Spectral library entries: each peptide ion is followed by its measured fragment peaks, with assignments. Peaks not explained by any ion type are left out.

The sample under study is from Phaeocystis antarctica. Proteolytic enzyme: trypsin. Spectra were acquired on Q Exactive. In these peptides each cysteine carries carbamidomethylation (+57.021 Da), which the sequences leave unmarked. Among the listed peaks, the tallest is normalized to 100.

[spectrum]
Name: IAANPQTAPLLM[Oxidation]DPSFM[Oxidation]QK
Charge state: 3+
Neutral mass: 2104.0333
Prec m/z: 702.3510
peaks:
[147.112,26%] y1 | [157.133,27%] a2 | [185.128,33%] b2
[256.165,9%] b3 | [258.145,17%] y2-NH3 | [309.156,24%] internal-PQT-H2O
[327.167,21%] internal-PQT | [370.209,9%] b4 | [377.184,23%] y6(2+)
[398.203,10%] internal-PQTA | [422.205,20%] y3 | [586.291,20%] internal-PLLM[Oxidation]D
[656.304,8%] y5 | [669.828,8%] y11(2+) | [678.353,8%] b7-H2O
[689.360,64%] y6-CH4SO | [750.375,8%] b8-NH3 | [753.358,100%] y6
[767.402,35%] b8 | [804.391,19%] y7-CH4SO | [868.374,30%] y7
[951.423,21%] y8-CH4SO | [977.548,10%] b10 | [1015.428,22%] y8
[1064.501,9%] y9-CH4SO | [1177.594,8%] y10-CH4SO | [1274.649,17%] y11-CH4SO
Confidence: almost certain, 99%

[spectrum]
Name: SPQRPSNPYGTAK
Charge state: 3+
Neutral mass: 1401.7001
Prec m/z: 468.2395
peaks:
[101.071,11%] Q immonium | [101.108,3%] K immonium | [112.087,8%] R-NH3 immonium
[129.102,100%] y1-H2O | [130.086,31%] y1-NH3 | [136.075,15%] Y immonium
[147.113,36%] y1 | [157.097,35%] a2 | [167.081,4%] b2-H2O
[185.092,14%] b2 | [200.139,9%] y2-H2O | [218.150,21%] y2
[226.120,4%] internal-PQ | [233.128,16%] internal-PY-CO | [261.124,3%] internal-PY
[299.136,4%] internal-PSN | [318.671,26%] y6(2+) | [319.200,3%] y3
[358.210,13%] y4-H2O | [376.219,26%] y4 | [382.220,4%] internal-PQR
[419.190,3%] internal-PYGT | [439.228,10%] y12(3+) | [539.281,18%] y5
[600.810,3%] y11-H2O(2+) | [601.302,10%] y11-NH3(2+) | [609.814,20%] y11(2+)
[636.336,27%] y6 | [658.342,4%] y12(2+) | [680.344,10%] internal-PQRPSN
[767.378,22%] b7
Confidence: almost certain, 98%

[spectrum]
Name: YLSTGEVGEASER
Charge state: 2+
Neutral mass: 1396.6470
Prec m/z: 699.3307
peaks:
[102.055,1%] E immonium | [112.087,1%] R-NH3 immonium | [129.102,25%] internal-VG-CO
[136.076,100%] Y immonium | [157.097,2%] internal-VG | [159.077,2%] internal-TG
[161.092,2%] internal-ST-CO | [171.076,2%] internal-ST-H2O | [175.119,15%] y1
[183.111,4%] internal-LS-H2O | [187.071,5%] internal-GE | [189.087,2%] internal-ST
[201.123,2%] internal-LS | [228.097,5%] internal-STG-H2O | [246.107,1%] internal-STG
[249.159,81%] a2 | [277.154,22%] b2 | [288.118,2%] internal-TGE
[346.176,5%] b3-H2O | [364.186,2%] b3 | [391.191,4%] y3
[462.230,12%] y4 | [591.275,4%] y5 | [648.294,36%] y6
[747.362,21%] y7 | [876.403,8%] y8 | [933.426,27%] y9
[1034.475,17%] y10 | [1121.506,58%] y11
Confidence: almost certain, 99%

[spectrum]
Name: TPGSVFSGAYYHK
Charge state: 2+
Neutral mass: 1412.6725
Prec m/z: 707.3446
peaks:
[101.071,21%] internal-GA-CO | [110.071,100%] H immonium | [120.081,52%] F immonium
[127.087,6%] internal-PG-CO | [129.065,13%] internal-GA | [129.102,76%] y1-H2O
[130.086,23%] y1-NH3 | [136.076,43%] Y immonium | [147.112,44%] y1
[155.081,37%] internal-PG | [171.112,58%] a2 | [181.096,6%] b2-H2O
[187.108,6%] internal-SV | [199.107,24%] b2 | [224.102,15%] internal-PGS-H2O
[238.118,14%] b3-H2O | [242.113,26%] internal-PGS | [256.129,13%] b3
[266.161,35%] y2-H2O | [284.171,64%] y2 | [301.128,14%] internal-YH
[315.166,19%] a4 | [325.149,24%] b4-H2O | [341.181,6%] internal-PGSV
[343.161,24%] b4 | [414.234,13%] a5 | [424.219,19%] b5-H2O
[442.227,11%] b5 | [447.231,21%] y3 | [610.294,6%] y4
[656.815,28%] y12(2+) | [738.353,22%] y6 | [807.368,6%] y7-H2O
[825.387,34%] y7 | [954.449,12%] y8-H2O | [972.457,61%] y8
[1158.556,7%] y10 | [1215.568,30%] y11
Confidence: almost certain, 99%

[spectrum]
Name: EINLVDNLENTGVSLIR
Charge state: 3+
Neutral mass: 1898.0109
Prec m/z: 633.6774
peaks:
[159.078,13%] internal-TG | [169.097,13%] internal-VS-H2O | [173.128,46%] internal-SL-CO
[175.119,81%] y1 | [187.108,13%] internal-VS | [200.139,45%] internal-IN-CO
[201.123,42%] internal-SL | [215.103,11%] internal-VD | [215.138,98%] a2
[216.098,12%] internal-NT | [225.124,13%] b2-H2O | [228.134,46%] internal-IN
[230.076,50%] internal-DN | [243.134,28%] b2 | [258.145,13%] internal-TGV
[288.202,26%] y2 | [327.203,11%] internal-NLV | [339.166,74%] b3-H2O
[343.161,14%] internal-DNL | [357.176,58%] b3 | [452.250,27%] b4-H2O
[470.260,12%] b4 | [488.320,80%] y4 | [587.384,25%] y5
[644.406,100%] y6 | [745.451,39%] y7 | [781.376,12%] b7-NH3
[798.397,12%] b7 | [841.487,13%] y8-H2O | [842.477,29%] y8-NH3
[859.501,86%] y8 | [970.533,15%] y9-H2O | [971.524,30%] y9-NH3
[988.544,56%] y9
Confidence: almost certain, 99%